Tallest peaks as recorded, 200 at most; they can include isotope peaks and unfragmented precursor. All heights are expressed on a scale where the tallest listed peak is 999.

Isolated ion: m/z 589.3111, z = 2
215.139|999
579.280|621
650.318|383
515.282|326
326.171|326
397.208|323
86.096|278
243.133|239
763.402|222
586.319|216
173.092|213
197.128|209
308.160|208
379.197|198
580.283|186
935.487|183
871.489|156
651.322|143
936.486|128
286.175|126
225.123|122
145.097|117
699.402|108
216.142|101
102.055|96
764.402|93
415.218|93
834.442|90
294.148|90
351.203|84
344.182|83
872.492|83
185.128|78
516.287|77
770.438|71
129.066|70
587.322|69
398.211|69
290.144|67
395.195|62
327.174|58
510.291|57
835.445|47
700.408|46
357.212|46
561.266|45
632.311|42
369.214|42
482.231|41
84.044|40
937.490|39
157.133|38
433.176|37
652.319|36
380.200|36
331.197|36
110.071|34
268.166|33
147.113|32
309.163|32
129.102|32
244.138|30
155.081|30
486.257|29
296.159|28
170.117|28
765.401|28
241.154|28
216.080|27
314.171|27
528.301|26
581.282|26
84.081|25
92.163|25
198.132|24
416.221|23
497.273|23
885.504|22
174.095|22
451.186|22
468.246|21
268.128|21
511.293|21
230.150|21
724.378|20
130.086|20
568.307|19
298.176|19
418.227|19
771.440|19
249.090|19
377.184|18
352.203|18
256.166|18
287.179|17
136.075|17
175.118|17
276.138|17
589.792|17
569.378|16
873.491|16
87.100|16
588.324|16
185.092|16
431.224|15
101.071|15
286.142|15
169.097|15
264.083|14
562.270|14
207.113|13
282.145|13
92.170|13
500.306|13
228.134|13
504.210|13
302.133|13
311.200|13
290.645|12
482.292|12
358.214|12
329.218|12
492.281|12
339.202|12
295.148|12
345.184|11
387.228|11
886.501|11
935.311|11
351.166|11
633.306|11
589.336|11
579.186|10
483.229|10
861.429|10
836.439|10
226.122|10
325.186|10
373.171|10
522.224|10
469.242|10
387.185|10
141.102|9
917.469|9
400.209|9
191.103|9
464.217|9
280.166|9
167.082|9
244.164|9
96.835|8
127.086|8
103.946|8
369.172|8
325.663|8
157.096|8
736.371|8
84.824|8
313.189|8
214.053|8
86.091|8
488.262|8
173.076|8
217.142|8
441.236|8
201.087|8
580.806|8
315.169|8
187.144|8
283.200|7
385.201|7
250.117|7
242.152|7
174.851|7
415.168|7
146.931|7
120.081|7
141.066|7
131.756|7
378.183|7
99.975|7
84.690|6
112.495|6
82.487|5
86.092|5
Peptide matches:
* EITALAPSTM[+15.9949]K [very strong, 99%]
Monoisotopic mass: 1176.6060 Da; Matched intensity: 80%; Neutral mass: 1176.608 Da
Marked peaks:
ion	m/z
a2	215.14
y5	579.28
y6	650.32
y5-CH4SO	515.28
b3-H2O	326.17
b4-H2O	397.21
imm. L/I	86.10
b2	243.13
y7	763.40
y6-CH4SO	586.32
int(TA)	173.09
y5 isotope	580.28
y9	935.49
y9-CH4SO	871.49
y6 isotope	651.32
y9 isotope	936.49
int(ITA)	286.18
b2-H2O	225.12
int(TA-CO)	145.10
y7-CH4SO	699.40
a2 isotope	216.14
a1	102.06
y7 isotope	764.40
b4	415.22
y8	834.44
y2	294.15
b3	344.18
y9-CH4SO isotope	872.49
int(AL)	185.13
y5-CH4SO isotope	516.29
y8-CH4SO	770.44
y6-CH4SO isotope	587.32
b4-H2O isotope	398.21
y5 2+	290.14
y3	395.20
b3-H2O isotope	327.17
b5-H2O	510.29
y8 isotope	835.45
y7-CH4SO isotope	700.41
int(TALA)	357.21
y5-H2O	561.27
y6-H2O	632.31
int(LAPS)	369.21
y4	482.23
imm. E-H2O	84.04
y9 2nd isotope	937.49
int(AL-CO)	157.13
int(PSTM[+15.9949])	433.18
y3-CH4SO	331.20
int(ITA-H2O)	268.17
y1	147.11
y1-H2O	129.10
b2 isotope	244.14
int(TA-H2O)	155.08
y7 2nd isotope	765.40
b5	528.30
y5 2nd isotope	581.28
imm. K-NH3	84.08
b4 isotope	416.22
int(TA) isotope	174.10
y9 2+	468.25
int(PST-H2O)	268.13
b5-H2O isotope	511.29
y2-CH4SO	230.15
y1-NH3	130.09
y4-CH4SO	418.23
y8-CH4SO isotope	771.44
int(TM[+15.9949])	249.09
y3-H2O	377.18
int(ALA)	256.17
int(ITA) isotope	287.18
y2-H2O	276.14
y9-CH4SO 2nd isotope	873.49
imm. L/I isotope	87.10
y6-CH4SO 2nd isotope	588.32
int(PS)	185.09
int(PST)	286.14
int(AP)	169.10
y5-H2O isotope	562.27
a5	500.31
y5 2+ isotope	290.65
int(TALA) isotope	358.21
b3 isotope	345.18
y4 isotope	483.23
int(AP-CO)	141.10
y9-H2O	917.47
y4-H2O	464.22
int(PS-H2O)	167.08
y6 2+	325.66
int(PS-CO)	157.10

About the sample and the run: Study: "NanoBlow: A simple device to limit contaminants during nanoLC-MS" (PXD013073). Sample species: Mus musculus. Whole mouse brain lysed in SDC, reduced/alkylated, trypsin digested, HLB-SPE cleanup; Easy-nLC 1000 with 7 cm C18-AQ column, 12 or 120 min gradients, Q Exactive positive mode, top-15 DDA HCD. Recorded for this sample: material: brain tryptic digest; dose: 500 ng peptide injected. The proteins underwent trypsin digestion. The peptide ions were fragmented by HCD; the mass spectrometer was Q Exactive.